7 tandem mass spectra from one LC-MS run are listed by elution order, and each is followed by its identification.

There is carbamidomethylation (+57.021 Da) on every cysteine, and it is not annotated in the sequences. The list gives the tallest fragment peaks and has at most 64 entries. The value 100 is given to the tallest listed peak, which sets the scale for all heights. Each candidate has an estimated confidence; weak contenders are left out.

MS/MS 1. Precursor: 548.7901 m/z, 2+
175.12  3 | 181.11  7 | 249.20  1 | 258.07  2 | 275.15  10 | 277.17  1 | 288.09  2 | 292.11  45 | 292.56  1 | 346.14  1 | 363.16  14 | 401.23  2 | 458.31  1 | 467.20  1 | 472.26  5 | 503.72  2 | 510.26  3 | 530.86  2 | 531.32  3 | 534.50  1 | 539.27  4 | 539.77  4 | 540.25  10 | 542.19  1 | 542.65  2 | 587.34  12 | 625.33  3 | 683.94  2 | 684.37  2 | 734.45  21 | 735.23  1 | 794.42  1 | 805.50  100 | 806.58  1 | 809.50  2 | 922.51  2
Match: YQAFDALLR (very high, 99%)
Calculated mass: 1095.5713 Da
Bonds covered: 6 of 8
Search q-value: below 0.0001
Protein: MIR domain-containing protein (AB1Y20_000761, A0AB34K5R9)
Precursor neutral mass: 1095.566 Da
Residues whose order the peaks leave open: Y1-Q2, A6-L7
Peaks accounted for:
175.12  3 (y1) | 181.11  7 (?) | 249.20  1 (?) | 258.07  2 (?) | 275.15  10 (b2-17) | 277.17  1 (?) | 288.09  2 (y2) | 292.11  45 (b2) | 292.56  1 (?) | 346.14  1 (?) | 363.16  14 (b3) | 401.23  2 (?) | 458.31  1 (?) | 467.20  1 (?) | 472.26  5 (y4) | 503.72  2 (?) | 510.26  3 (b4) | 530.86  2 (?) | 531.32  3 (?) | 534.50  1 (?) | 539.27  4 (?) | 539.77  4 (p-18^2) | 540.25  10 (?) | 542.19  1 (?) | 542.65  2 (?) | 587.34  12 (y5) | 625.33  3 (b5) | 683.94  2 (?) | 684.37  2 (?) | 734.45  21 (y6) | 735.23  1 (?) | 794.42  1 (?) | 805.50  100 (y7) | 806.58  1 (y7 isotope) | 809.50  2 (?) | 922.51  2 (b8)

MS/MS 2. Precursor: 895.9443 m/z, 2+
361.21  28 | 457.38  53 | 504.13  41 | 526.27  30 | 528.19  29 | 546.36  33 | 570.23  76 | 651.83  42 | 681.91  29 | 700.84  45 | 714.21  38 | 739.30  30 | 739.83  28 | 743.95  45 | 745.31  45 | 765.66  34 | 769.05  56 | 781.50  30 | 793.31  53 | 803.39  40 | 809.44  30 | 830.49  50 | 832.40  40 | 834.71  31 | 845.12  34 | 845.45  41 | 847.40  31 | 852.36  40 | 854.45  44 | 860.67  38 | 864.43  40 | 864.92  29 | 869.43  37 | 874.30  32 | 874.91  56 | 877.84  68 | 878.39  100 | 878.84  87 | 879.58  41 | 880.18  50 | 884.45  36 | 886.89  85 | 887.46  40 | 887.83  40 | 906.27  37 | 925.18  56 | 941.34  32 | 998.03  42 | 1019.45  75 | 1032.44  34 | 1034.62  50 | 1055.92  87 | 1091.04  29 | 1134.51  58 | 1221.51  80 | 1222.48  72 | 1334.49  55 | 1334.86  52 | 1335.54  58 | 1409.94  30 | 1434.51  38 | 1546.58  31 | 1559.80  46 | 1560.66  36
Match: FPLVLSDSSSPDGSGGLR (high, 90%)
Calculated mass: 1789.8846 Da
Bonds covered: 7 of 17
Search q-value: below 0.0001
Protein: HECT-type E3 ubiquitin transferase (AB1Y20_001964, A0AB34J6L7)
Precursor neutral mass: 1789.874 Da
Residues whose order the peaks leave open: F1-P2, L3-V4, S10-D12, G13-R18
Peaks accounted for:
361.21  28 (?) | 457.38  53 (b4) | 504.13  41 (?) | 526.27  30 (?) | 528.19  29 (y6-18) | 546.36  33 (y6) | 570.23  76 (b5) | 651.83  42 (?) | 681.91  29 (?) | 700.84  45 (?) | 714.21  38 (?) | 739.30  30 (?) | 739.83  28 (?) | 743.95  45 (?) | 745.31  45 (?) | 765.66  34 (?) | 769.05  56 (?) | 781.50  30 (?) | 793.31  53 (?) | 803.39  40 (?) | 809.44  30 (?) | 830.49  50 (?) | 832.40  40 (?) | 834.71  31 (?) | 845.12  34 (?) | 845.45  41 (y9) | 847.40  31 (?) | 852.36  40 (?) | 854.45  44 (?) | 860.67  38 (?) | 864.43  40 (?) | 864.92  29 (?) | 869.43  37 (?) | 874.30  32 (?) | 874.91  56 (?) | 877.84  68 (?) | 878.39  100 (?) | 878.84  87 (?) | 879.58  41 (?) | 880.18  50 (?) | 884.45  36 (?) | 886.89  85 (p-18^2) | 887.46  40 (?) | 887.83  40 (?) | 906.27  37 (?) | 925.18  56 (?) | 941.34  32 (?) | 998.03  42 (?) | 1019.45  75 (y11) | 1032.44  34 (?) | 1034.62  50 (?) | 1055.92  87 (?) | 1091.04  29 (?) | 1134.51  58 (y12) | 1221.51  80 (y13) | 1222.48  72 (y13 isotope) | 1334.49  55 (y14) | 1334.86  52 (?) | 1335.54  58 (?) | 1409.94  30 (?) | 1434.51  38 (?) | 1546.58  31 (y16) | 1559.80  46 (?) | 1560.66  36 (?)

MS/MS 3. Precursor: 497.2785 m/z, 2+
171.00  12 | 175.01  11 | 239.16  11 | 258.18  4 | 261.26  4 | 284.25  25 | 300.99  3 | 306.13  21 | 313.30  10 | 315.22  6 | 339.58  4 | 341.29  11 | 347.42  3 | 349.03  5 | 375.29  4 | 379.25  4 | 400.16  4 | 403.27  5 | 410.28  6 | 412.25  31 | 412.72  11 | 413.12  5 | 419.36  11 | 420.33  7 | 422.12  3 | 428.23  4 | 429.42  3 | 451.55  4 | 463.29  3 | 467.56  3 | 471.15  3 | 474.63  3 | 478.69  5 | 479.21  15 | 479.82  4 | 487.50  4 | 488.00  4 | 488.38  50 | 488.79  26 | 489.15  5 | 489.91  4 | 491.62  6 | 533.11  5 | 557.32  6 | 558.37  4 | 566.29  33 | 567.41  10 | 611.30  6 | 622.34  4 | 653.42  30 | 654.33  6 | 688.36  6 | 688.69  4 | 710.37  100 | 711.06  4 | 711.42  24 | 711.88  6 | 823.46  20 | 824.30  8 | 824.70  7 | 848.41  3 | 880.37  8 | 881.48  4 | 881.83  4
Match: LGLGSFIMR (very high, 99%)
Calculated mass: 992.5477 Da
Bonds covered: 8 of 8
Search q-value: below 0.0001
Protein: AB hydrolase-1 domain-containing protein (AB1Y20_015342, A0AB34JWV4)
Precursor neutral mass: 992.542 Da
Residues whose order the peaks leave open: none
Peaks accounted for:
171.00  12 (b2) | 175.01  11 (y1) | 239.16  11 (?) | 258.18  4 (?) | 261.26  4 (?) | 284.25  25 (b3) | 300.99  3 (?) | 306.13  21 (y2) | 313.30  10 (a4) | 315.22  6 (?) | 339.58  4 (?) | 341.29  11 (b4) | 347.42  3 (?) | 349.03  5 (?) | 375.29  4 (?) | 379.25  4 (?) | 400.16  4 (?) | 403.27  5 (?) | 410.28  6 (b5-18) | 412.25  31 (y7^2) | 412.72  11 (?) | 413.12  5 (?) | 419.36  11 (y3) | 420.33  7 (?) | 422.12  3 (?) | 428.23  4 (b5) | 429.42  3 (?) | 451.55  4 (?) | 463.29  3 (?) | 467.56  3 (?) | 471.15  3 (?) | 474.63  3 (?) | 478.69  5 (?) | 479.21  15 (?) | 479.82  4 (?) | 487.50  4 (?) | 488.00  4 (?) | 488.38  50 (p-18^2) | 488.79  26 (?) | 489.15  5 (?) | 489.91  4 (?) | 491.62  6 (?) | 533.11  5 (?) | 557.32  6 (b6-18) | 558.37  4 (?) | 566.29  33 (y4) | 567.41  10 (y4 isotope) | 611.30  6 (?) | 622.34  4 (?) | 653.42  30 (y5) | 654.33  6 (y5 isotope) | 688.36  6 (b7) | 688.69  4 (?) | 710.37  100 (y6) | 711.06  4 (?) | 711.42  24 (?) | 711.88  6 (?) | 823.46  20 (y7) | 824.30  8 (y7 isotope) | 824.70  7 (?) | 848.41  3 (?) | 880.37  8 (y8) | 881.48  4 (y8 isotope) | 881.83  4 (?)

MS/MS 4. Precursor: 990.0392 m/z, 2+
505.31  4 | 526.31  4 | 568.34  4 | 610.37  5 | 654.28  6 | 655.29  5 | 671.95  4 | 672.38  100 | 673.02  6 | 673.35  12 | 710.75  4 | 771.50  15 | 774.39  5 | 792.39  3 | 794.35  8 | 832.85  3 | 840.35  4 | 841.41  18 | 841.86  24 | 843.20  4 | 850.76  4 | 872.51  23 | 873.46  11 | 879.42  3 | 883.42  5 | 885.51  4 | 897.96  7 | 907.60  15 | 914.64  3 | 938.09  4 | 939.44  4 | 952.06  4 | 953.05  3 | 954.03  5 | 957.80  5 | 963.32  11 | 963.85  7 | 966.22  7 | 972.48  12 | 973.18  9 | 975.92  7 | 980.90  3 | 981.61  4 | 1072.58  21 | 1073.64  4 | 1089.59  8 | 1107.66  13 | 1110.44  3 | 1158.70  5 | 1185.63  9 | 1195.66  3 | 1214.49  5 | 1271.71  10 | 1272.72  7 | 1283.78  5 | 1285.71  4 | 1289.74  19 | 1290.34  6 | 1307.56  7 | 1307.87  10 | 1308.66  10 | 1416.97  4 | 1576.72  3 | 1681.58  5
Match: ALLPNGEVISITVPENGAGK (high, 90%)
Calculated mass: 1978.0735 Da
Bonds covered: 6 of 19
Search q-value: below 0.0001
Protein: FACT complex subunit (AB1Y20_010838, A0AB34IQF7)
Precursor neutral mass: 1978.064 Da
Residues whose order the peaks leave open: A1-L3, P4-V8, S10-I11, P14-K20
Peaks accounted for:
505.31  4 (?) | 526.31  4 (?) | 568.34  4 (?) | 610.37  5 (?) | 654.28  6 (y7-18) | 655.29  5 (?) | 671.95  4 (?) | 672.38  100 (y7) | 673.02  6 (?) | 673.35  12 (?) | 710.75  4 (?) | 771.50  15 (y8) | 774.39  5 (?) | 792.39  3 (?) | 794.35  8 (b8) | 832.85  3 (?) | 840.35  4 (?) | 841.41  18 (?) | 841.86  24 (y17^2) | 843.20  4 (?) | 850.76  4 (?) | 872.51  23 (y9) | 873.46  11 (y9 isotope) | 879.42  3 (?) | 883.42  5 (?) | 885.51  4 (?) | 897.96  7 (?) | 907.60  15 (b9) | 914.64  3 (?) | 938.09  4 (?) | 939.44  4 (?) | 952.06  4 (?) | 953.05  3 (?) | 954.03  5 (?) | 957.80  5 (?) | 963.32  11 (?) | 963.85  7 (?) | 966.22  7 (?) | 972.48  12 (?) | 973.18  9 (?) | 975.92  7 (?) | 980.90  3 (?) | 981.61  4 (?) | 1072.58  21 (y11) | 1073.64  4 (y11 isotope) | 1089.59  8 (b11-18) | 1107.66  13 (b11) | 1110.44  3 (?) | 1158.70  5 (?) | 1185.63  9 (y12) | 1195.66  3 (?) | 1214.49  5 (?) | 1271.71  10 (?) | 1272.72  7 (?) | 1283.78  5 (?) | 1285.71  4 (?) | 1289.74  19 (b13-18) | 1290.34  6 (?) | 1307.56  7 (?) | 1307.87  10 (b13) | 1308.66  10 (?) | 1416.97  4 (?) | 1576.72  3 (?) | 1681.58  5 (?)

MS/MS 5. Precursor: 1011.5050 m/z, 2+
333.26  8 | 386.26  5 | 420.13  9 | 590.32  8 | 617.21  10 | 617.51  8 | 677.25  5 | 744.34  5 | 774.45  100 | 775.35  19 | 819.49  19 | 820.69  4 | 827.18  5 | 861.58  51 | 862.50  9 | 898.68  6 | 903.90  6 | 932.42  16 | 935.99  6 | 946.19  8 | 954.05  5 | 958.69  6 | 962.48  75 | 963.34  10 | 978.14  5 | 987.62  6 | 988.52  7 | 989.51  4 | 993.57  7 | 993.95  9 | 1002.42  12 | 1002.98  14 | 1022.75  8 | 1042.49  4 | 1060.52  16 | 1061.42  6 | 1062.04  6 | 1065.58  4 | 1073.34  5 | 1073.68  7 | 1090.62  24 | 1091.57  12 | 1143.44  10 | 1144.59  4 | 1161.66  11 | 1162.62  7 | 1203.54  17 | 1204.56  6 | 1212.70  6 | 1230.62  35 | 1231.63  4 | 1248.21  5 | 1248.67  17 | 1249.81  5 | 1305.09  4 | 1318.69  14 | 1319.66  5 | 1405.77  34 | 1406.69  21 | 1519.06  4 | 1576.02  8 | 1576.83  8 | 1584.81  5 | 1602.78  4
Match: IADFGLSDLQTSPSGLSGTR (very high, 99%)
Calculated mass: 2021.0065 Da
Bonds covered: 11 of 19
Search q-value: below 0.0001
Protein: Protein kinase domain-containing protein (AB1Y20_001470, A0AB34K9N7)
Precursor neutral mass: 2020.995 Da
Residues whose order the peaks leave open: I1-L6, G15-L16, G18-R20
Peaks accounted for:
333.26  8 (y3) | 386.26  5 (?) | 420.13  9 (y4) | 590.32  8 (y6) | 617.21  10 (b6) | 617.51  8 (?) | 677.25  5 (y7) | 744.34  5 (?) | 774.45  100 (y8) | 775.35  19 (y8 isotope) | 819.49  19 (b8) | 820.69  4 (?) | 827.18  5 (?) | 861.58  51 (y9) | 862.50  9 (y9 isotope) | 898.68  6 (?) | 903.90  6 (?) | 932.42  16 (b9) | 935.99  6 (?) | 946.19  8 (y19-18^2) | 954.05  5 (?) | 958.69  6 (?) | 962.48  75 (y10) | 963.34  10 (y10 isotope) | 978.14  5 (?) | 987.62  6 (?) | 988.52  7 (?) | 989.51  4 (?) | 993.57  7 (?) | 993.95  9 (?) | 1002.42  12 (p-18^2) | 1002.98  14 (?) | 1022.75  8 (?) | 1042.49  4 (b10-18) | 1060.52  16 (b10) | 1061.42  6 (b10 isotope) | 1062.04  6 (?) | 1065.58  4 (?) | 1073.34  5 (?) | 1073.68  7 (?) | 1090.62  24 (y11) | 1091.57  12 (y11 isotope) | 1143.44  10 (?) | 1144.59  4 (?) | 1161.66  11 (b11) | 1162.62  7 (b11 isotope) | 1203.54  17 (y12) | 1204.56  6 (y12 isotope) | 1212.70  6 (?) | 1230.62  35 (b12-18) | 1231.63  4 (?) | 1248.21  5 (?) | 1248.67  17 (b12) | 1249.81  5 (b12 isotope) | 1305.09  4 (?) | 1318.69  14 (y13) | 1319.66  5 (y13 isotope) | 1405.77  34 (y14) | 1406.69  21 (y14 isotope) | 1519.06  4 (?) | 1576.02  8 (?) | 1576.83  8 (?) | 1584.81  5 (b16-18) | 1602.78  4 (b16)

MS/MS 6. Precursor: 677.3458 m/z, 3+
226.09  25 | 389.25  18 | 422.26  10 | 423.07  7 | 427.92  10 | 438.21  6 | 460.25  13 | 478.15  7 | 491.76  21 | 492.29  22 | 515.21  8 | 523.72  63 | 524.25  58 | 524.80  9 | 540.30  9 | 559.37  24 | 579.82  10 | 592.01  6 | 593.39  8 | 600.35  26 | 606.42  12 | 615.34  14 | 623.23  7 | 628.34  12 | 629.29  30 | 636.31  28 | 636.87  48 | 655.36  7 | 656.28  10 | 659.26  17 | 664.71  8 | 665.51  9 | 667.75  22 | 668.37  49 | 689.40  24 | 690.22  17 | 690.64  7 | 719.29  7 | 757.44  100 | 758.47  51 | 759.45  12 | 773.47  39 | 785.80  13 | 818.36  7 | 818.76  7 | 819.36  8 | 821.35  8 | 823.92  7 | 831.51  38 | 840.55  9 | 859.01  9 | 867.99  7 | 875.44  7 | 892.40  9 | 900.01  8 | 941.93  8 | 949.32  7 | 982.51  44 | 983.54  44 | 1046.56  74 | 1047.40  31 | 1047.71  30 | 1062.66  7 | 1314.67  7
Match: VHFLGGGYPDDVVDVATLR (high, 90%)
Calculated mass: 2029.0269 Da
Bonds covered: 8 of 18
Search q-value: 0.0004
Protein: K Homology domain-containing protein (AB1Y20_015975, A0AB34K2A1)
Precursor neutral mass: 2029.016 Da
Residues whose order the peaks leave open: V1-F3, L4-G7, P9-D11, V13-D14, T17-R19
Peaks accounted for:
226.09  25 (?) | 389.25  18 (y3) | 422.26  10 (?) | 423.07  7 (?) | 427.92  10 (?) | 438.21  6 (?) | 460.25  13 (y4) | 478.15  7 (?) | 491.76  21 (?) | 492.29  22 (?) | 515.21  8 (?) | 523.72  63 (?) | 524.25  58 (?) | 524.80  9 (?) | 540.30  9 (?) | 559.37  24 (y5) | 579.82  10 (b11^2) | 592.01  6 (?) | 593.39  8 (b6-18) | 600.35  26 (y11^2) | 606.42  12 (?) | 615.34  14 (?) | 623.23  7 (?) | 628.34  12 (?) | 629.29  30 (b12^2) | 636.31  28 (?) | 636.87  48 (?) | 655.36  7 (?) | 656.28  10 (?) | 659.26  17 (?) | 664.71  8 (?) | 665.51  9 (?) | 667.75  22 (?) | 668.37  49 (b7) | 689.40  24 (?) | 690.22  17 (?) | 690.64  7 (?) | 719.29  7 (?) | 757.44  100 (?) | 758.47  51 (?) | 759.45  12 (?) | 773.47  39 (y7) | 785.80  13 (b15^2) | 818.36  7 (?) | 818.76  7 (?) | 819.36  8 (?) | 821.35  8 (b16^2) | 823.92  7 (y16^2) | 831.51  38 (b8) | 840.55  9 (?) | 859.01  9 (?) | 867.99  7 (?) | 875.44  7 (?) | 892.40  9 (?) | 900.01  8 (?) | 941.93  8 (?) | 949.32  7 (?) | 982.51  44 (?) | 983.54  44 (?) | 1046.56  74 (?) | 1047.40  31 (?) | 1047.71  30 (?) | 1062.66  7 (?) | 1314.67  7 (?)

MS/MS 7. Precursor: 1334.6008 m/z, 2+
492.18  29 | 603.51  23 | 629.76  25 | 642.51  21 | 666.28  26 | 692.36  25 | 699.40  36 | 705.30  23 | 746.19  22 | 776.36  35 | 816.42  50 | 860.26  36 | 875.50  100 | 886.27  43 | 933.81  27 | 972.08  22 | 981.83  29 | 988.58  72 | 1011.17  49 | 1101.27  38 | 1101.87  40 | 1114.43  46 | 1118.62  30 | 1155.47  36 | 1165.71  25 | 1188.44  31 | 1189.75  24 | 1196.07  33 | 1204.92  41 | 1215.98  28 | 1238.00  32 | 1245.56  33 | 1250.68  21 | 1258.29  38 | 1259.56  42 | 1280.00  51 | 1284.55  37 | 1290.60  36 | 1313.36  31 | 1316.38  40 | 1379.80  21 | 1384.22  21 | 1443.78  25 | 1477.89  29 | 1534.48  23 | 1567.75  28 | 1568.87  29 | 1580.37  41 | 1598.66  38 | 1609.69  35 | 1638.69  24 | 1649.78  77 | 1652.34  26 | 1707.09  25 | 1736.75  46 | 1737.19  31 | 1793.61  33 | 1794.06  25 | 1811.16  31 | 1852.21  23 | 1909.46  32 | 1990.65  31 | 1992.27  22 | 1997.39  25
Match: GEAMQAASDASDSGMASIIGLDAETAAK (high, 90%)
Calculated mass: 2667.2004 Da
Bonds covered: 10 of 27
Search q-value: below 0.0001
Precursor neutral mass: 2667.187 Da
Residues whose order the peaks leave open: G1-S8, D9-A10, S13-M15, G20-L21, D22-K28
Peaks accounted for:
492.18  29 (?) | 603.51  23 (?) | 629.76  25 (?) | 642.51  21 (?) | 666.28  26 (?) | 692.36  25 (?) | 699.40  36 (?) | 705.30  23 (y7) | 746.19  22 (b8) | 776.36  35 (?) | 816.42  50 (?) | 860.26  36 (?) | 875.50  100 (y9) | 886.27  43 (?) | 933.81  27 (?) | 972.08  22 (?) | 981.83  29 (?) | 988.58  72 (y10) | 1011.17  49 (?) | 1101.27  38 (y11) | 1101.87  40 (?) | 1114.43  46 (?) | 1118.62  30 (?) | 1155.47  36 (?) | 1165.71  25 (?) | 1188.44  31 (y12) | 1189.75  24 (?) | 1196.07  33 (?) | 1204.92  41 (?) | 1215.98  28 (?) | 1238.00  32 (?) | 1245.56  33 (?) | 1250.68  21 (?) | 1258.29  38 (?) | 1259.56  42 (y13) | 1280.00  51 (?) | 1284.55  37 (?) | 1290.60  36 (?) | 1313.36  31 (?) | 1316.38  40 (?) | 1379.80  21 (?) | 1384.22  21 (?) | 1443.78  25 (?) | 1477.89  29 (?) | 1534.48  23 (y16) | 1567.75  28 (b17) | 1568.87  29 (b17 isotope) | 1580.37  41 (?) | 1598.66  38 (?) | 1609.69  35 (?) | 1638.69  24 (?) | 1649.78  77 (y17) | 1652.34  26 (?) | 1707.09  25 (?) | 1736.75  46 (y18) | 1737.19  31 (?) | 1793.61  33 (b19) | 1794.06  25 (?) | 1811.16  31 (?) | 1852.21  23 (?) | 1909.46  32 (?) | 1990.65  31 (?) | 1992.27  22 (?) | 1997.39  25 (?)

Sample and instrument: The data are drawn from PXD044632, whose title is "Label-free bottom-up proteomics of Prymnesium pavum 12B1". Organism: Prymnesium parvum. Recorded for this sample: strain: 12B1; material: lyophilized cell pellet; extract: tryptic peptides (urea/SDS lysate). The sample was digested using trypsin. Instrument = Orbitrap Fusion; fragmentation = CID. Fragment m/z values are accurate only to about 0.5.